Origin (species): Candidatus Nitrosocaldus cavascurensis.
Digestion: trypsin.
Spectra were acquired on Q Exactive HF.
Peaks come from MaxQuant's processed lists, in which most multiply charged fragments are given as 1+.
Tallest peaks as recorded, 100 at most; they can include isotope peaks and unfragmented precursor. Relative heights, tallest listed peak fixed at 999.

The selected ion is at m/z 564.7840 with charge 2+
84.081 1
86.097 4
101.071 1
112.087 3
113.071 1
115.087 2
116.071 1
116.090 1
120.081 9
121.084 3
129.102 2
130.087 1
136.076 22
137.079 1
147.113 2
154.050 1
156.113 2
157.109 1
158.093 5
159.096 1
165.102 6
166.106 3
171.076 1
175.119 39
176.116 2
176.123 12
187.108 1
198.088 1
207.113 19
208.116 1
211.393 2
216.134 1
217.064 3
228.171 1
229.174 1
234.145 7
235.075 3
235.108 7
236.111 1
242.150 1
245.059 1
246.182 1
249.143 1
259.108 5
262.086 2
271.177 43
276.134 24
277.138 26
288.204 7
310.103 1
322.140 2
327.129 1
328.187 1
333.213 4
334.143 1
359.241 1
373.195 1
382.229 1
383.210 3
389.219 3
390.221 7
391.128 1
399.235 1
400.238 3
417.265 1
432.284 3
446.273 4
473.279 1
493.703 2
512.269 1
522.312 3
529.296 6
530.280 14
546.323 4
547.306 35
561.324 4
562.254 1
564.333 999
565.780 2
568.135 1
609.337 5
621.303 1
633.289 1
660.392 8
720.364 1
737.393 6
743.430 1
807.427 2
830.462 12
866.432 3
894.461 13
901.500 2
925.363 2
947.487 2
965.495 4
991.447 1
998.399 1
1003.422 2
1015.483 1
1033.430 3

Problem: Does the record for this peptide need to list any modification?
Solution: Yes, this peptide has oxidation on M4.

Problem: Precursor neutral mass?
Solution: 1127.553 Da, found by subtracting 1.00728 from the m/z and multiplying the difference by 2.

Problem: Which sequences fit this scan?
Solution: YASM[Oxidation]VEVVSK - high, 99%

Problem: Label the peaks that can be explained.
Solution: 84.08 (Imm-K-17), 129.10 (y1-18), 130.09 (y1-17), 136.08 (Imm-Y), 137.08 (Imm-Y 13C), 147.11 (y1), 207.11 (a2), 208.12 (a2 13C), 216.13 (y2-18), 234.15 (y2), 235.11 (b2), 236.11 (b2 13C), 322.14 (b3), 328.19 (int(VEV)), 333.21 (y3), 334.14 (int(SM[Oxidation]V)), 432.28 (y4), 561.32 (y5), 633.29 (b6-64), 660.39 (y6), 743.43 (y7-64), 807.43 (y7), 830.46 (y8-64), 894.46 (y8), 901.50 (y9-64), 947.49 (y9-18), 965.50 (y9)

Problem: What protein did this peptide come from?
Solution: 7,8-dihydro-6-hydroxymethylpterin dimethyltransferase (NCAV_1734, A0A2K5ATD6), residues 404 to 413.

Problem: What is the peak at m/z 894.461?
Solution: Identity of m/z 894.461: y8 - the last 8 residues (SMVEVVSK), charge 1+.

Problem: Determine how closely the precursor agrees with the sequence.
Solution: The error is +0.2 ppm relative to the theoretical m/z of 564.7839.

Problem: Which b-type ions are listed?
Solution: b2 and b3.